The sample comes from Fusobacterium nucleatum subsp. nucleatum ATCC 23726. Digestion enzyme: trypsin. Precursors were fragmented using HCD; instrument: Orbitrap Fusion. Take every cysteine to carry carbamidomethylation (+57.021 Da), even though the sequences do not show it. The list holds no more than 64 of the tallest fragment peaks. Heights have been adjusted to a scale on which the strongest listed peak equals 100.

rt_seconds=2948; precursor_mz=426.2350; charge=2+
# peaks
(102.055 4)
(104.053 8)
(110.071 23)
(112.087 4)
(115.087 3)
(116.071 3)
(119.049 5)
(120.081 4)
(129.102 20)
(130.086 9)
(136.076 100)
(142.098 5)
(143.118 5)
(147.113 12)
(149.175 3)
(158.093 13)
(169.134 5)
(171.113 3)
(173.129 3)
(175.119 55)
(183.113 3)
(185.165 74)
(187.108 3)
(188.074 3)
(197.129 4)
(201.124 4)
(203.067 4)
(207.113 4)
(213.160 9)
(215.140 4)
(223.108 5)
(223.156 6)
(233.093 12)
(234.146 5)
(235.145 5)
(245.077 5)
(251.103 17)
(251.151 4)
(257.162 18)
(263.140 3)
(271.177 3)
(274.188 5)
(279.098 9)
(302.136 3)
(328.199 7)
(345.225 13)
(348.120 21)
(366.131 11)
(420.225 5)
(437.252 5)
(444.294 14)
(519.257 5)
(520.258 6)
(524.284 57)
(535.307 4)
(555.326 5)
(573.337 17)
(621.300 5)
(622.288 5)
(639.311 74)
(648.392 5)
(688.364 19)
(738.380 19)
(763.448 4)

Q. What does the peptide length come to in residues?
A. The peptide has 7 residues.

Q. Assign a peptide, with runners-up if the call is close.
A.
* LVDSYVR, probability 0.99

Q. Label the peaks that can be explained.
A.
112.087  Imm-R-NH3
136.076  Imm-Y
158.093  y1-NH3
175.119  y1
185.165  a2
203.067  int DS
213.160  b2
223.108  int SY-CO
233.093  int SY-H2O
235.145  int YV-CO
251.103  int SY
257.162  y2-NH3
263.140  int YV
274.188  y2
302.136  int VDS
348.120  int DSY-H2O
366.131  int DSY
420.225  y3-NH3
437.252  y3
524.284  y4
621.300  y5-H2O
622.288  y5-NH3
639.311  y5
738.380  y6

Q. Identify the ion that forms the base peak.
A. m/z 136.076, ion Imm-Y, the immonium ion of tyrosine.

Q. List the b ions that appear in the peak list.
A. b2.